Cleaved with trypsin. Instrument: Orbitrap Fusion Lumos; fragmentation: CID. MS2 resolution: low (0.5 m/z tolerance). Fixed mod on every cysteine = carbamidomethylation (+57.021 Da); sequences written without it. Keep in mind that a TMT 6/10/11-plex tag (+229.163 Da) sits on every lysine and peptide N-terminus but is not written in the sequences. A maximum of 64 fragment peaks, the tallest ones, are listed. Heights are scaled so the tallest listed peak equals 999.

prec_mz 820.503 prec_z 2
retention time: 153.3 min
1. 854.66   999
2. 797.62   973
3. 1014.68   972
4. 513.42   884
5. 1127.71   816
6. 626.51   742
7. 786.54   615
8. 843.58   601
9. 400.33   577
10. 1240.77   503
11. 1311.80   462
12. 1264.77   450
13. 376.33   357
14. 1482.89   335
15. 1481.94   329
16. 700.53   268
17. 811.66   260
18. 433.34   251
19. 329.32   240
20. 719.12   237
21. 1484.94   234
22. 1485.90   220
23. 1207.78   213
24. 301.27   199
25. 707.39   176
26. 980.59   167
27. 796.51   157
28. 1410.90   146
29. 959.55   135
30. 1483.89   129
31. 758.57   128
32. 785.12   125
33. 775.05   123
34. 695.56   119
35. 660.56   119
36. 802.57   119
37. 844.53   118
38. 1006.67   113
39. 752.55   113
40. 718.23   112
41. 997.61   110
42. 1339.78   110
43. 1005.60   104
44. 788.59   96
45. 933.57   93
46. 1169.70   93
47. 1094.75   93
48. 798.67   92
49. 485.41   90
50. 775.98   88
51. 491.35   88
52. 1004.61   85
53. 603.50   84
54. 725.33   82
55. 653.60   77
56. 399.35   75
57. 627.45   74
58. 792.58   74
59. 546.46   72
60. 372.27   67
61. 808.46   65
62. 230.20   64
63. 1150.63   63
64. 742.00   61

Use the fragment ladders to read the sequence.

The precursor is at m/z 820.503, its charge is 2+, and its neutral mass is 1638.991 Da.

Here is the y series, read from the C-terminus and starting from water plus a proton (19.018):
y1 376.33: +357.31 = K(+229.16)
y2 433.34: +57.01 = G
y3 546.46: +113.12 = L/I
y4 603.50: +57.04 = G
y5 700.53: +97.03 = P
y6 797.62: +97.09 = P
y7 854.66: +57.04 = G
y8 1014.68: +160.02 = C(+57.02)
y9 1127.71: +113.03 = L/I
y10 1240.77: +113.06 = L/I
y11 1311.80: +71.03 = A
MH+ - last y ion: 328.20 = V with the terminal +229.16

b ions: N-terminus first, starting mass one proton (1.007):
b1 329.32: +328.31 = V with the terminal +229.16
b2 400.33: +71.01 = A
b3 513.42: +113.09 = L/I
b4 626.51: +113.09 = L/I
b5 786.54: +160.03 = C(+57.02)
b6 843.58: +57.04 = G
b? 1094.75: +251.17 = a gap that fits H + N (order open)
b? 1207.78: +113.03 = L/I
b? 1264.77: +56.99 = G
From the last b ion to the whole peptide (MH+ - H2O): 357.22 = K(+229.16)

The peptide matched here is VALLCGPPGLGK; its mass is calculated as 1638.990 Da. These steps cannot tell L from I.

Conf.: confident
Peak identities: a1 301.27; b1 329.32; a2 372.27; y1 376.33; y6(2+) 399.35; b2 400.33; y2 433.34; a3 485.41; b3 513.42; y3 546.46; y4 603.50; b4 626.51; b4 13C 627.45; y5 700.53; a5 758.57; b5 786.54; y6 797.62; y6 13C 798.67; parent-H2O(2+) 811.66; b6 843.58; b6 13C 844.53; y7 854.66; y8-NH3 997.61; y8 1014.68; b9 1094.75; y9 1127.71; b10 1207.78; y10 1240.77; b11 1264.77; y11 1311.80